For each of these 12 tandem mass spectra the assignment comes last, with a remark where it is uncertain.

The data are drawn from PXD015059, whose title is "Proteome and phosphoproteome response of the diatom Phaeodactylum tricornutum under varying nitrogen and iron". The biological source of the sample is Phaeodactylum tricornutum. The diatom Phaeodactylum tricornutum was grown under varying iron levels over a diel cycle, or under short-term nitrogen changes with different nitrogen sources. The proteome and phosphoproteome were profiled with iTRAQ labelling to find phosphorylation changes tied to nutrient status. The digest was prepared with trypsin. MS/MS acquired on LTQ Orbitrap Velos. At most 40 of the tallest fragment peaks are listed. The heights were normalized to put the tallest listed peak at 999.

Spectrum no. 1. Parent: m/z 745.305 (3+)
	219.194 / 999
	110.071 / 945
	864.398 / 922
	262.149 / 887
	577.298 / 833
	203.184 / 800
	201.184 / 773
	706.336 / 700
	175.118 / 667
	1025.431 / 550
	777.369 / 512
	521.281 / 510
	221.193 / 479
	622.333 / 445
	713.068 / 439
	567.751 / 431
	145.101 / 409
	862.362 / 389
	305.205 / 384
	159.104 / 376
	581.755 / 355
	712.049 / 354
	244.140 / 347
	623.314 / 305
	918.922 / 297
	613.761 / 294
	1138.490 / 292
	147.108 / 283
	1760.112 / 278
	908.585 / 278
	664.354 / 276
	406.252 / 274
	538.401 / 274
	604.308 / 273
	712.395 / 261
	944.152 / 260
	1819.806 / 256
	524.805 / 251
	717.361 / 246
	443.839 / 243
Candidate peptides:
1) [iTRAQ8plex]-TDTM[Oxidation]DDGS[Phospho]FSAESLDSR	85%
2) [iTRAQ8plex]-TDT[Phospho]M[Oxidation]DDGSFSAESLDSR	10%
The fragments leave the site open.
Peak identities (top candidate): 175.118 -> y1 | 244.140 -> y2-H2O | 262.149 -> y2 | 406.252 -> b1 | 521.281 -> b2 | 577.298 -> y5 | 622.333 -> b3 | 706.336 -> y6 | 777.369 -> y7 | 864.398 -> y8

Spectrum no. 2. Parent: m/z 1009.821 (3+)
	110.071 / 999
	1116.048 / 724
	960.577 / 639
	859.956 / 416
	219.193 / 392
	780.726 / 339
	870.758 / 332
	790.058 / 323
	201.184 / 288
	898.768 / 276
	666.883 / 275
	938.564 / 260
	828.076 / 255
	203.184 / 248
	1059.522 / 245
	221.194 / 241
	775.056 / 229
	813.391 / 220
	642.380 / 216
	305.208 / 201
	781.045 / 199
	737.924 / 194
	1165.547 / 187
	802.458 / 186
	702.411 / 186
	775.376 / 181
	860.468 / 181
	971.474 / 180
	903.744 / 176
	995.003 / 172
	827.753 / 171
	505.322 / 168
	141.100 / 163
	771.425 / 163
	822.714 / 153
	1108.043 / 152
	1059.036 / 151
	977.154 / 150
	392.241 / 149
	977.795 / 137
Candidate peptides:
1) [iTRAQ8plex]-SIHEK[iTRAQ8plex]EAAEDS[Phospho]AEENHLETTV	80%
2) [iTRAQ8plex]-SIHEK[iTRAQ8plex]EAAEDSAEENHLET[Phospho]TV	10%
3) [iTRAQ8plex]-SIHEK[iTRAQ8plex]EAAEDSAEENHLETT[Phospho]V	5%
The fragments leave the site open.
Peak identities (top candidate): 110.071 -> immonium H | 305.208 -> tag ion | 392.241 -> b1 | 505.322 -> b2 | 642.380 -> b3 | 666.883 -> b6²⁺ | 702.411 -> b7²⁺ | 737.924 -> b8²⁺ | 771.425 -> b4 | 802.458 -> b9²⁺ | 813.391 -> y7 | 859.956 -> b10²⁺ | 977.154 -> precursor-H3PO4³⁺ | 1059.036 -> b14-H3PO4²⁺ | 1108.043 -> b14²⁺ | 1116.048 -> b15-H3PO4²⁺

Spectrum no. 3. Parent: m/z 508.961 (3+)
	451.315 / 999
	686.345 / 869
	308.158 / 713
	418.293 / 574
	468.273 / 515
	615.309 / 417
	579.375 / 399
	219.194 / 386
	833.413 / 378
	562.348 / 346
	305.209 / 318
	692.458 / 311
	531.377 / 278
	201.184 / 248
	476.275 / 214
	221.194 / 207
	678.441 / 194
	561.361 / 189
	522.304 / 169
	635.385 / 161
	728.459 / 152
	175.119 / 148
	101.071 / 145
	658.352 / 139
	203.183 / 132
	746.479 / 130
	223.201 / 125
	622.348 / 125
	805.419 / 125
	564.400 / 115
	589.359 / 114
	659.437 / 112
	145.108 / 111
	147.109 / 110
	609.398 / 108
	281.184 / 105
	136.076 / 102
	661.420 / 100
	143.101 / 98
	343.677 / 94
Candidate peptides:
1) [iTRAQ8plex]-YM[Oxidation]AFLQK[iTRAQ8plex]	99%
Peak identities: 101.071 -> immonium Q | 136.076 -> immonium Y | 305.209 -> tag ion | 451.315 -> y1 | 468.273 -> b1 | 561.361 -> y2-H2O | 562.348 -> y2-NH3 | 579.375 -> y2 | 615.309 -> b2 | 622.348 -> b3-CH4SO | 658.352 -> a3 | 686.345 -> b3 | 692.458 -> y3 | 805.419 -> a4 | 833.413 -> b4

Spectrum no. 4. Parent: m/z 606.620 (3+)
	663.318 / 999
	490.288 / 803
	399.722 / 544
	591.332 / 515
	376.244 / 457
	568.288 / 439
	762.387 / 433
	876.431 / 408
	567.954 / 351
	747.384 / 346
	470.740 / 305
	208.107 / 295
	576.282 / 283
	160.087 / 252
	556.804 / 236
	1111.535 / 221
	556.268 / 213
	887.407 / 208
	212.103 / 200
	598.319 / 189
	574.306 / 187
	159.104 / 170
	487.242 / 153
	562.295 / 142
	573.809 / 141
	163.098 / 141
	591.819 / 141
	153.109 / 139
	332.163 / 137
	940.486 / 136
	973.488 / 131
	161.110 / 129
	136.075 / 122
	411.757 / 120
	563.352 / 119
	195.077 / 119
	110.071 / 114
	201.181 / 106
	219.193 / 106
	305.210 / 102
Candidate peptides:
1) [iTRAQ8plex]-ANTSS[Phospho]PNVSHRYT	80%
2) [iTRAQ8plex]-ANTS[Phospho]SPNVSHRYT	15%
The fragments leave the site open.
Peak identities (top candidate): 110.071 -> immonium H | 136.075 -> immonium Y | 212.103 -> int(PN) | 305.210 -> tag ion | 332.163 -> y5²⁺ | 376.244 -> b1 | 487.242 -> y8²⁺ | 490.288 -> b2 | 563.352 -> a3 | 574.306 -> b3-NH3 | 576.282 -> y4 | 591.332 -> b3 | 663.318 -> y5 | 747.384 -> b5-H3PO4 | 762.387 -> y6 | 876.431 -> y7 | 973.488 -> y8

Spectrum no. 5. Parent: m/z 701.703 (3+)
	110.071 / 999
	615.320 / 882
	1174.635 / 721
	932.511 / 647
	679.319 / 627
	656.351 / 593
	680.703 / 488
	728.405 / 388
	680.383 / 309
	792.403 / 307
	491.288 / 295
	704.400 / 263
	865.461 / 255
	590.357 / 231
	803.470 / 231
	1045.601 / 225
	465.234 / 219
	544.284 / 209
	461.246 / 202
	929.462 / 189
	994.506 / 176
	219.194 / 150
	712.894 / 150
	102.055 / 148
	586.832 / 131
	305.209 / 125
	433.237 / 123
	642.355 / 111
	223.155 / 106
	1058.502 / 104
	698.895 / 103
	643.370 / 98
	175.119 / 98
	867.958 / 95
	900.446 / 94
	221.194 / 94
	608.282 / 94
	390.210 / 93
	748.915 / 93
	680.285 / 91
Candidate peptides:
1) [iTRAQ8plex]-WVGGVEIEHIAM[Oxidation]ATGGR	99%
Peak identities: 102.055 -> immonium E | 110.071 -> immonium H | 175.119 -> y1 | 390.210 -> y4 | 433.237 -> y9-CH4SO²⁺ | 461.246 -> y5 | 465.234 -> y9²⁺ | 491.288 -> b1 | 544.284 -> y6-CH4SO | 590.357 -> b2 | 608.282 -> y6 | 615.320 -> y7-CH4SO | 656.351 -> b9²⁺ | 679.319 -> y7 | 704.400 -> b4 | 712.894 -> b10²⁺ | 728.405 -> y8-CH4SO | 792.403 -> y8 | 803.470 -> b5 | 865.461 -> y9-CH4SO | 929.462 -> y9 | 932.511 -> b6 | 994.506 -> y10-CH4SO | 1045.601 -> b7 | 1058.502 -> y10 | 1174.635 -> b8

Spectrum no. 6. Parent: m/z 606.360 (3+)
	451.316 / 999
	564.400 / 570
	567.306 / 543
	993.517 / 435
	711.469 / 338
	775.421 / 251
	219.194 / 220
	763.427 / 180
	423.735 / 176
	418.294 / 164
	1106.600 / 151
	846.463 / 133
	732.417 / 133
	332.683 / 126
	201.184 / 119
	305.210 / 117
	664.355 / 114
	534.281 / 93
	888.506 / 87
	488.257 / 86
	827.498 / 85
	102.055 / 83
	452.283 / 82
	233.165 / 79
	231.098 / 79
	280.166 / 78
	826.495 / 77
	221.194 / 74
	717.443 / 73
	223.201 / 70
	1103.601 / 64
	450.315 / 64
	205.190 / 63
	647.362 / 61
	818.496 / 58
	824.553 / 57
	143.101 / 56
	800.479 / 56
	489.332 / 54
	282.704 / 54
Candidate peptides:
1) [iTRAQ8plex]-FDPVTELFIK[iTRAQ8plex]	99%
Peak identities: 102.055 -> immonium E | 231.098 -> int(TE) | 282.704 -> y2²⁺ | 305.210 -> tag ion | 451.316 -> y1 | 452.283 -> b1 | 564.400 -> y2 | 567.306 -> b2 | 664.355 -> b3 | 711.469 -> y3 | 763.427 -> b4 | 824.553 -> y4 | 846.463 -> b5-H2O | 993.517 -> b6 | 1106.600 -> b7

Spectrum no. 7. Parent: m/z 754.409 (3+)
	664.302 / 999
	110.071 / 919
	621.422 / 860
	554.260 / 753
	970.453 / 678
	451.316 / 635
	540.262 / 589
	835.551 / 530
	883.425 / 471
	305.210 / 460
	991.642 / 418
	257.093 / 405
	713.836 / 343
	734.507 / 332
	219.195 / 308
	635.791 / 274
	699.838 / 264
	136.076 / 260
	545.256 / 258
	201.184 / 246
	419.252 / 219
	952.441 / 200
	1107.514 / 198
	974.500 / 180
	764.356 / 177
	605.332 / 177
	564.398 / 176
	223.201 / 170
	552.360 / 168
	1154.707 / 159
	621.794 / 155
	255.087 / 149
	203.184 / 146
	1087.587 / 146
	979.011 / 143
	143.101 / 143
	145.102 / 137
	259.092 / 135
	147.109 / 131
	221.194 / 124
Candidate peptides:
1) [iTRAQ8plex]-NWYDSHYGVTIGLK[iTRAQ8plex]	99%
Peak identities: 110.071 -> immonium H | 136.076 -> immonium Y | 305.210 -> tag ion | 419.252 -> b1 | 451.316 -> y1 | 545.256 -> b6-H2O²⁺ | 554.260 -> b6²⁺ | 564.398 -> y2 | 605.332 -> b2 | 621.422 -> y3 | 635.791 -> b7²⁺ | 664.302 -> b8²⁺ | 713.836 -> b9²⁺ | 734.507 -> y4 | 764.356 -> b10²⁺ | 835.551 -> y5 | 883.425 -> b4 | 952.441 -> b5-H2O | 970.453 -> b5 | 991.642 -> y7 | 1107.514 -> b6 | 1154.707 -> y8

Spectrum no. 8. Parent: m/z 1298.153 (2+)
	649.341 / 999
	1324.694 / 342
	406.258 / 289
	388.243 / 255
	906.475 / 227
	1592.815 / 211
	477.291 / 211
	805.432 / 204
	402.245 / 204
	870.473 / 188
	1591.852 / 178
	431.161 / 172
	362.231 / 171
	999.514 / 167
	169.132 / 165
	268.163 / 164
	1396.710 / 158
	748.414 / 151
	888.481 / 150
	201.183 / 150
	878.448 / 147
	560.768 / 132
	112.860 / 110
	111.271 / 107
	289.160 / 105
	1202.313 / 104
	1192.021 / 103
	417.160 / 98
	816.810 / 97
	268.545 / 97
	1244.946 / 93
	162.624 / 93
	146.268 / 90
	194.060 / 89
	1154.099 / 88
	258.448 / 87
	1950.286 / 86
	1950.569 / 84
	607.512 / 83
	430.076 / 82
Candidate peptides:
1) [iTRAQ8plex]-TAGDVGTPVAPVEETGLAGS[Phospho]GGRL	80%
2) [iTRAQ8plex]-TAGDVGTPVAPVEET[Phospho]GLAGSGGRL	10%
The fragments leave the site open.
Peak identities (top candidate): 268.163 -> int(PVA) | 402.245 -> y4 | 406.258 -> b1 | 417.160 -> int(EETG) | 477.291 -> b2 | 649.341 -> b4 | 748.414 -> b5 | 805.432 -> b6 | 870.473 -> y10-H3PO4 | 888.481 -> b7-H2O | 906.475 -> b7 | 999.514 -> y11-H3PO4 | 1324.694 -> y14-H3PO4 | 1591.852 -> y17-H3PO4

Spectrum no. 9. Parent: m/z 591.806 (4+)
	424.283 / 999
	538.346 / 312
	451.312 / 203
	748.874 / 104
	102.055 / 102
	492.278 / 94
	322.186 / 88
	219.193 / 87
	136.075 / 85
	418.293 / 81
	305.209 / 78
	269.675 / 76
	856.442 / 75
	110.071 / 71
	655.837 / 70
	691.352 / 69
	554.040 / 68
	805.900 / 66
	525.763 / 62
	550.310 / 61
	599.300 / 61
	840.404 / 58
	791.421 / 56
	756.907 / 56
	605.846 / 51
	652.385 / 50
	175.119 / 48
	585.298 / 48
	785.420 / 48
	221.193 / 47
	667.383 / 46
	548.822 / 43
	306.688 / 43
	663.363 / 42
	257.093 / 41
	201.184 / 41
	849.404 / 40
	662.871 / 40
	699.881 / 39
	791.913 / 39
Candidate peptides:
1) [iTRAQ8plex]-LQS[Phospho]SLHFLADNSESK[iTRAQ8plex]	50%
2) [iTRAQ8plex]-LQSS[Phospho]LHFLADNSESK[iTRAQ8plex]	45%
The fragments leave the site open.
Peak identities (top candidate): 102.055 -> immonium E | 110.071 -> immonium H | 269.675 -> y2²⁺ | 305.209 -> tag ion | 418.293 -> b1 | 451.312 -> y1 | 525.763 -> b6²⁺ | 538.346 -> y2 | 550.310 -> b7-H3PO4²⁺ | 599.300 -> b7²⁺ | 655.837 -> b8²⁺ | 667.383 -> y3 | 691.352 -> b9²⁺ | 699.881 -> b10-H3PO4²⁺ | 748.874 -> b10²⁺ | 756.907 -> b11-H3PO4²⁺ | 805.900 -> b11²⁺ | 840.404 -> b12-H2O²⁺ | 849.404 -> b12²⁺

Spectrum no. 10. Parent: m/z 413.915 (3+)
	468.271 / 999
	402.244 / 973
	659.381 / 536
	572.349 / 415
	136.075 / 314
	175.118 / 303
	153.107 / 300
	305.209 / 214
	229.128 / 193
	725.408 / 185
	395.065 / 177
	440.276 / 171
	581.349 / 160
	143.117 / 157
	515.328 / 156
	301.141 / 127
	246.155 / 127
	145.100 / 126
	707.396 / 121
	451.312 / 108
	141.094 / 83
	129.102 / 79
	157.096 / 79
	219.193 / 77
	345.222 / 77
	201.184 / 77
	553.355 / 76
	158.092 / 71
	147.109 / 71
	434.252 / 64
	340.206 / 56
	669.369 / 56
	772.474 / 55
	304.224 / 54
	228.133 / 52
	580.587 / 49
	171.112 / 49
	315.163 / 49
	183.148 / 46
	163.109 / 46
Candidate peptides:
1) [iTRAQ8plex]-YLSGLGVAR	99%
Peak identities: 129.102 -> int(GV-CO) | 136.075 -> immonium Y | 143.117 -> int(GL-CO) | 157.096 -> int(GV) | 158.092 -> y1-NH3 | 171.112 -> int(GL) | 175.118 -> y1 | 228.133 -> int(GLG) | 229.128 -> y2-NH3 | 246.155 -> y2 | 305.209 -> tag ion | 315.163 -> int(SGLG) | 345.222 -> y3 | 402.244 -> y4 | 440.276 -> a1 | 468.271 -> b1 | 515.328 -> y5 | 572.349 -> y6 | 659.381 -> y7 | 707.396 -> b4-H2O | 725.408 -> b4

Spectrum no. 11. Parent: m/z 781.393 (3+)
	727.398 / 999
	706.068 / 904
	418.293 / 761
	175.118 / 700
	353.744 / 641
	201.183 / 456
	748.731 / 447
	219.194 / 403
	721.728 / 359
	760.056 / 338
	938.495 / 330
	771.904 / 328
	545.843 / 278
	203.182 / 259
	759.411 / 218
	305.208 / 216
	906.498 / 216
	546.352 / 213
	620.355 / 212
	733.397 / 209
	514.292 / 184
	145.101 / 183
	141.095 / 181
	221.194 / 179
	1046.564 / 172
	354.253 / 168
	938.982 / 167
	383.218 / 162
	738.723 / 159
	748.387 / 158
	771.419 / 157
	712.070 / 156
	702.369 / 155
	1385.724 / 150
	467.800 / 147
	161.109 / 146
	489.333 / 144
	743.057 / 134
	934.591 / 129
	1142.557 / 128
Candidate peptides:
1) [iTRAQ8plex]-LSDM[Oxidation]M[Oxidation]GNS[Phospho]GVLDK[iTRAQ8plex]VR	85%
Peak identities: 175.118 -> y1 | 305.208 -> tag ion | 353.744 -> y3²⁺ | 418.293 -> b1 | 467.800 -> y5²⁺ | 545.843 -> y7²⁺ | 620.355 -> b3 | 748.731 -> precursor-H3PO4³⁺ | 760.056 -> precursor-CH4SO³⁺ | 934.591 -> y5

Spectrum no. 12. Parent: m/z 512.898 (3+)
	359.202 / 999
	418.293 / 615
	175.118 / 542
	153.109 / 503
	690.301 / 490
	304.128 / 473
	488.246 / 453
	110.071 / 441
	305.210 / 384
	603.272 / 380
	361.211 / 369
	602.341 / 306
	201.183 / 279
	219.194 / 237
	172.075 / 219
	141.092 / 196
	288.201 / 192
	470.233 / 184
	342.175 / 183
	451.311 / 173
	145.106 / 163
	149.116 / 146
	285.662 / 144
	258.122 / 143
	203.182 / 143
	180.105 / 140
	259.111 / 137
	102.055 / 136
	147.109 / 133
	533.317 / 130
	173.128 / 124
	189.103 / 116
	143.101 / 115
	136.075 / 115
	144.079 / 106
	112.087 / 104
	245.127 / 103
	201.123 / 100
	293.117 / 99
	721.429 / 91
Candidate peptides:
1) [iTRAQ8plex]-IDS[Phospho]FSDEPSR	98%
Peak identities: 102.055 -> immonium E | 112.087 -> immonium R-NH3 | 175.118 -> y1 | 180.105 -> y3²⁺ | 245.127 -> y2-NH3 | 305.210 -> tag ion | 342.175 -> y3-NH3 | 359.202 -> y3 | 418.293 -> b1 | 470.233 -> y4-H2O | 488.246 -> y4 | 533.317 -> b2 | 602.341 -> b3-H3PO4 | 603.272 -> y5 | 690.301 -> y6